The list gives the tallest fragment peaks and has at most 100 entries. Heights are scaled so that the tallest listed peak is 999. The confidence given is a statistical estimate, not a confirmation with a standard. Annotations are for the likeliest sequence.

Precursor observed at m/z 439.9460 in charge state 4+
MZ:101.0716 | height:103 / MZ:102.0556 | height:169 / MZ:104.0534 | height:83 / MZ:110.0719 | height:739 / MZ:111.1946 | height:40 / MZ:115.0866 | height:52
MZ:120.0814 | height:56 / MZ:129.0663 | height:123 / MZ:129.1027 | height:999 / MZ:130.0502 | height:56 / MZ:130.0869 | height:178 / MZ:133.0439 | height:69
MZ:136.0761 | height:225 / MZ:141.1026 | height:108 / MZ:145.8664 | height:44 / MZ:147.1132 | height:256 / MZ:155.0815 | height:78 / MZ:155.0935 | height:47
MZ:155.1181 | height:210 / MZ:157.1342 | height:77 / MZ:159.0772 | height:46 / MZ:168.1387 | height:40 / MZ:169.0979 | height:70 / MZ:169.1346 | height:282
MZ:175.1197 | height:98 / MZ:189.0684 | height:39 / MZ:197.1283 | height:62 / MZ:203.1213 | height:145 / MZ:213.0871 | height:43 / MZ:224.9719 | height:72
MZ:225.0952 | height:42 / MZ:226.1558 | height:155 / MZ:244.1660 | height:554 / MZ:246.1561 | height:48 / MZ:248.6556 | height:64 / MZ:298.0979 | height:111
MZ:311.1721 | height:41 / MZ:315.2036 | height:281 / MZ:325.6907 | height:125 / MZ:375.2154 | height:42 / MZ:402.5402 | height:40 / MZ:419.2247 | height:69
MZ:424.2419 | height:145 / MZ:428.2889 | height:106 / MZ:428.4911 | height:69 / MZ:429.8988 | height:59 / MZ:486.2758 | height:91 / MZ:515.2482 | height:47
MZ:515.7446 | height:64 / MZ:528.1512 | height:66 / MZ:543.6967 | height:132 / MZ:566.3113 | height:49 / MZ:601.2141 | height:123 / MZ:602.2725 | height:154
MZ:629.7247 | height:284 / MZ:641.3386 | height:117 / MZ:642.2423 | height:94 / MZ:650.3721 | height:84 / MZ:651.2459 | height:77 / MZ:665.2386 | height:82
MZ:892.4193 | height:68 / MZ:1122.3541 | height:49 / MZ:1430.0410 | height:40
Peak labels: 129.1027 = y1-H2O, 110.0719 = imm. H, 244.1660 = y2, 629.7247 = b11 2+, 315.2036 = y3, 147.1132 = y1, 130.0869 = y1-NH3, 102.0556 = imm. E, 226.1558 = y2-H2O, 543.6967 = b9 2+, 601.2141 = b10 2+, 298.0979 = b2, 428.2889 = y4, 665.2386 = b12 2+, 133.0439 = imm. C(cam), 528.1512 = b4
Assignment: HC(cam)DDDGRTEN(deam)GALAPK (fairly confident)
Modifications: carbamidomethylation on C2 and deamidation on N10; Formula: C69H109N23O29S; Backbone bonds with an ion: 9 of 15; Protein: Zinc finger protein 24 (ZNF24, P17028); Measured neutral mass: 1755.755 Da; Order not shown by the fragments: H1-C2, D5-E9

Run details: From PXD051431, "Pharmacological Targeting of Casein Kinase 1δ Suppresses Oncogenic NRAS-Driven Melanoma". Sample source (organism): Homo sapiens. Sample conditions: strain: SK-MEL-103; material: cells; treatment: bait: empty vector (FLAG-S); extract: tandem affinity purification (anti-FLAG then S-protein). Digested with trypsin. Spectra were acquired by HCD fragmentation; the instrument was Q Exactive.